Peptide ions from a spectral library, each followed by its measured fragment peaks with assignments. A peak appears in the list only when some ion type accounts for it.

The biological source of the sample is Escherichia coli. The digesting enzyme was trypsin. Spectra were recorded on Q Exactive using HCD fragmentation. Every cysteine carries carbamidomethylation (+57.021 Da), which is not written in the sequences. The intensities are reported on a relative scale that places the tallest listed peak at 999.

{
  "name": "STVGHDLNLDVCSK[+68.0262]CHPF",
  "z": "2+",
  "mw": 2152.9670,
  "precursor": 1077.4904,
  "m_z": [110.0716, 133.0434, 167.0924, 189.0870, 195.0879, 235.1193, 253.0952, 263.1388, 270.1014, 298.0964, 310.1145, 382.1871, 400.1979, 409.1841, 423.1990, 444.1905, 454.2408, 464.2266, 482.2358, 560.2289, 579.2525, 581.2530, 597.2632, 682.3485, 710.3480, 756.3444, 824.3900, 843.3831, 905.4083, 933.9232, 937.4741, 946.4280, 983.4490, 1003.4136, 1035.4824, 1052.5033, 1068.4792, 1068.9860, 1102.4830, 1151.5692, 1217.5099, 1311.5942, 1330.5924, 1444.6394, 1557.7200, 1672.7504, 1754.7913],
  "y": [999, 66, 79, 96, 141, 129, 141, 655, 115, 170, 241, 190, 192, 101, 71, 64, 329, 55, 277, 159, 77, 56, 480, 82, 269, 85, 197, 157, 105, 131, 177, 93, 62, 256, 59, 228, 106, 156, 219, 154, 237, 82, 122, 189, 135, 164, 75],
  "label": ["Imm-H", "Imm-C(cam)", "internal-GH-CO", "b2", "internal-GH", "internal-HP", "internal-HD", "y2", "internal-CH-CO", "internal-CH", "internal-GHD", "y3-H2O", "y3", "internal-VGHD", "internal-GHDL", "internal-CSK[+68.0262]", "a5", "b5-H2O", "b5", "y4", "b6-H2O", "internal-SK[+68.0262]CH", "b6", "a7", "b7", "y5", "b8", "y6", "y14++", "y15++", "b9", "b16++", "y16++", "y7", "b10-NH3", "b10", "prec-H2O++", "prec-NH3++", "y8", "b11", "y9", "b12", "y10", "y11", "y12", "y13", "b15"]
}
Reliability: 90%